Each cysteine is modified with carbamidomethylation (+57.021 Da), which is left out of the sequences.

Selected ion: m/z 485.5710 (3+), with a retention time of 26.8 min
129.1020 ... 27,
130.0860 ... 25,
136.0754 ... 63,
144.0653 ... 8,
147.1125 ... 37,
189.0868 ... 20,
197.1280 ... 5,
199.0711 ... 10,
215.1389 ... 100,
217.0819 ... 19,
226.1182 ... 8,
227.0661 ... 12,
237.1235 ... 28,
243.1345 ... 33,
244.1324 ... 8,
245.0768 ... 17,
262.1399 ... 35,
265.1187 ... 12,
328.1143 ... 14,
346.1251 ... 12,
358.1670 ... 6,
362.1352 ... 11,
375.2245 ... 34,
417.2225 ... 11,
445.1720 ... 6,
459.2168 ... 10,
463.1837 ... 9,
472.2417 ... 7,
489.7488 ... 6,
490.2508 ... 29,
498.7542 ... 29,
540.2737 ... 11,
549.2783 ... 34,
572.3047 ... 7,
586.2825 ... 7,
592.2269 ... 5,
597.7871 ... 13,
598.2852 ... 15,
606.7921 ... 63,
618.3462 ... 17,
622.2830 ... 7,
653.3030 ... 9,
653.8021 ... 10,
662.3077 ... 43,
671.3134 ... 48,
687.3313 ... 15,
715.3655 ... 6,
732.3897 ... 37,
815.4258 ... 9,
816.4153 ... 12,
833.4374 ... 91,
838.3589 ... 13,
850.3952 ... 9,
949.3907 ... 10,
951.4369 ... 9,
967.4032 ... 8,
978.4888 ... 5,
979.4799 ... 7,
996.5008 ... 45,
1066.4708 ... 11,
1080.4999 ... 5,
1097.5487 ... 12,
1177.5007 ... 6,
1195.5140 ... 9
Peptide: LEDTYTNKDLDK (0.99)
Modified residues: none | Matched intensity: 84% | Bonds covered: 11 of 11 | Protein's organism: Homo sapiens | Neutral mass: 1453.691 Da | Stretches of unproven order: none
Ions assigned:
ion	m/z
y1	147.1125
y2	262.1399
y3	375.2245
y4	490.2508
y5	618.3462
y6	732.3897
y7	833.4374
y7++	417.2225
y8	996.5008
y8++	498.7542
y9	1097.5487
y9++	549.2783
y10++	606.7921
y11++	671.3134
b2	243.1345
y1-H2O	129.1020
y1-NH3	130.0860
y2-H2O	244.1324
y4-H2O	472.2417
y6-NH3	715.3655
y7-H2O	815.4258
y7-NH3	816.4153
y8-H2O	978.4888
y8-NH3	979.4799
y8-H2O++	489.7488
y9-H2O++	540.2737
y10-H2O++	597.7871
y11-H2O++	662.3077
a2	215.1389
internal DT-CO	189.0868
internal DT-H2O	199.0711
internal DT	217.0819
internal ED-H2O	227.0661
internal TY-CO	237.1235
internal ED	245.0768
internal TY	265.1187
internal EDT-H2O	328.1143
internal EDT	346.1251
Y immonium	136.0754
y10-H2O++ isotope	598.2852

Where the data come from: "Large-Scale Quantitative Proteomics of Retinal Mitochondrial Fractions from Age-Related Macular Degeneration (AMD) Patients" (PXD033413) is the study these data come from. Sample organism: Homo sapiens. Sample conditions: material: retinal pigment epithelium, organelle-enriched fraction; clinical group: no AMD (Minnesota Grading System stage 1). The proteins were cleaved with trypsin. Instrument for these spectra: Orbitrap Fusion Lumos.